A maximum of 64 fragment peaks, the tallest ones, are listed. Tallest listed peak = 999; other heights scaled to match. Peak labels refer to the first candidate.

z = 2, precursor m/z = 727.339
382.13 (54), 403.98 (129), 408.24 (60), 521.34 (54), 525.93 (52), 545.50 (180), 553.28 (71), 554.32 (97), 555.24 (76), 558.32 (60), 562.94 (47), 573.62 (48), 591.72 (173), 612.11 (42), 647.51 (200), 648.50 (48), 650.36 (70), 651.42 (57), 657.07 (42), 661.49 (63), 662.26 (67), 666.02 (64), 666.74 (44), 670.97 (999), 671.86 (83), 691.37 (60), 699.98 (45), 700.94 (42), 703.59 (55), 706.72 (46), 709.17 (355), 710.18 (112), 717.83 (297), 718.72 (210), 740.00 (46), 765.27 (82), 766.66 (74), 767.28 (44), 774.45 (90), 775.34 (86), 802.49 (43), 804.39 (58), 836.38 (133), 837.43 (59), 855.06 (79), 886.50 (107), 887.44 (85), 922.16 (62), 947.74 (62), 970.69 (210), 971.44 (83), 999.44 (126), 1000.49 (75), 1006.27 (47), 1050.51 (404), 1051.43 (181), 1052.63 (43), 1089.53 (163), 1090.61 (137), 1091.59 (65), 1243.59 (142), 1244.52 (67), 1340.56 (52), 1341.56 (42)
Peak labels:
| m/z | ion |
|---|---|
| 408.24 | y4 |
| 521.34 | y5 +L |
| 650.36 | y6 +E |
| 765.27 | y7 +D |
| 836.38 | y8 +A |
| 999.44 | y9 +Y |
| 1243.59 | y11 +DE |
| 1340.56 | y12 +P |
| 670.97 | y12 2+ |
| 804.39 | b7 |
| 837.43 | y8 isotope |
| 1000.49 | y9 isotope |
| 1244.52 | y11 isotope |
| 1341.56 | y12 isotope |
Leading candidate: IPDEYADELSSSK
Estimated confidence: 99%
Modifications: none | Molecular formula: C62H96N14O26 | Share of listed intensity explained: 29% | Stretches of unproven order: D3-E4, S10-K13

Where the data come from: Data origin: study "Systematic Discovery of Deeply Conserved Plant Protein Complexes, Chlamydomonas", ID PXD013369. In terms of species, the sample is from Chlamydomonas reinhardtii. Sample conditions: run type: fraction series; strain: UTEX 2337 (cell wall-less); material: whole cells; extract: nuclear extract (CelLytic PN kit); method: size exclusion fractionation (BioSep-SEC-s4000), Orbitrap Fusion; fraction: 14. Digestion protease: trypsin. Fragment tolerance: 0.5 m/z.